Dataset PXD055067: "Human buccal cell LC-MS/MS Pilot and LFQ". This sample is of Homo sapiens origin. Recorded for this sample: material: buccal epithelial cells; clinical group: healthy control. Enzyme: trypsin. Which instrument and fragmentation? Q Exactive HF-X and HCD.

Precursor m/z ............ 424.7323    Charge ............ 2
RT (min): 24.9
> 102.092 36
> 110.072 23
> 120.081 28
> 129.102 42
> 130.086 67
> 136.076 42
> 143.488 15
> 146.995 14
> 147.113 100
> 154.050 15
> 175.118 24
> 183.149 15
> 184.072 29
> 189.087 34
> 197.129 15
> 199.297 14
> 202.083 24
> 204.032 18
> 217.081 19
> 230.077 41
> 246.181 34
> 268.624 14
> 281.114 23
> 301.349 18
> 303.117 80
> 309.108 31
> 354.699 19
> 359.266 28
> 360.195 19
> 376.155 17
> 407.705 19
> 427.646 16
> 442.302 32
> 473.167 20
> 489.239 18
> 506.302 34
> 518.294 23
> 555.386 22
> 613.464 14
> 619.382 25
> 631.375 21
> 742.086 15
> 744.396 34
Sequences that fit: {"NDIM(+15.99)LVK": "65%", "NDLM(+15.99)LVK": "30%"}
I/L variants: identical fragment masses.
Neutral mass: 847.450 Da
Annotation for the first candidate:
147.113: y1
130.086: y1-17
129.102: y1-18
230.077: b2
246.181: y2
506.302: y4
442.302: y4-64
359.266: y3
619.382: y5
202.083: a2
555.386: y5-64
473.167: b4-17
360.195: M(+15.99)LV internal
489.239: DIM(+15.99)L internal
376.155: DIM(+15.99) internal